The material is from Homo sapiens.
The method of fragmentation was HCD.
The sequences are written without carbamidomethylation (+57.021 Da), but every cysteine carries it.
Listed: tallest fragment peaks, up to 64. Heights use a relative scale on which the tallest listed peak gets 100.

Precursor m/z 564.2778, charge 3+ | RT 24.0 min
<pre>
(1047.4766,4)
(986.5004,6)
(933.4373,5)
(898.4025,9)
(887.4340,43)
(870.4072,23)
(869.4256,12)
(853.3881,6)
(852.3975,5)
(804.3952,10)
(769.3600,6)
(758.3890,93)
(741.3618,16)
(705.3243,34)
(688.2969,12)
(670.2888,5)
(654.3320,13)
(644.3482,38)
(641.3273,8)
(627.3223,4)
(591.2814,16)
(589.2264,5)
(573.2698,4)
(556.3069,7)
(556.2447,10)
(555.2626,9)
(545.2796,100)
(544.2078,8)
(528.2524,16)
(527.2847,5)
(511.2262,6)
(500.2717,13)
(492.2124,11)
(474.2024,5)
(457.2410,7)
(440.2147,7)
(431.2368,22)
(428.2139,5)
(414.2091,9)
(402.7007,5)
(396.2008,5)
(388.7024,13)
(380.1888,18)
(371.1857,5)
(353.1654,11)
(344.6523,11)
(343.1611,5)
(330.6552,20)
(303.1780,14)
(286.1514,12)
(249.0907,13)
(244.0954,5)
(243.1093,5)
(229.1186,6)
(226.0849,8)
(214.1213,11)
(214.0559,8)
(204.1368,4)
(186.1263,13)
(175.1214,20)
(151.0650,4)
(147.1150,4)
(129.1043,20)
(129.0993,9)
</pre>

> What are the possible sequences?
TM(ox)KDVNVENVNQQR
Probability correct: 99%

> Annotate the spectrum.
y(4): 545.28
y(6): 758.39
y(7): 887.43
y(5): 644.35
b(6): 705.32
y(7)-NH3: 870.41
y(3): 431.24
y(1): 175.12
y(4)-NH3: 528.25
b(5): 591.28
y(6)-NH3: 741.36
y(2): 303.18
b(2): 249.09
y(7)-H2O: 869.43
y(2)-NH3: 286.15
b(6)-NH3: 688.30
b(4): 492.21
b(6)-NH3(2+): 344.65
b(6)(2+): 353.17
b(7): 804.40
y(3)-NH3: 414.21
b(6)-CH4SO: 641.33
int. KDVN: 457.24
y(8): 986.50
int. VE: 229.12
b(8): 933.44
b(5)-CH4SO: 527.28
b(4)-CH4SO: 428.21
int. NQ: 243.11
y(6)-NH3(2+): 371.19
b(7)(2+): 402.70
b(4)-H2O: 474.20
int. NVE: 343.16
int. EN: 244.10
b(9): 1047.48
b(5)-H2O: 573.27
y(5)-NH3: 627.32

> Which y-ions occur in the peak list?
y1, y2, y3, y4, y5, y6, y7 and y8.

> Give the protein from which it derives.
Microsomal triglyceride transfer protein large subunit (MTTP, P55157), residues 83 to 96.

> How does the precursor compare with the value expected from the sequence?
The expected m/z is 564.2774, making the error +0.7 ppm.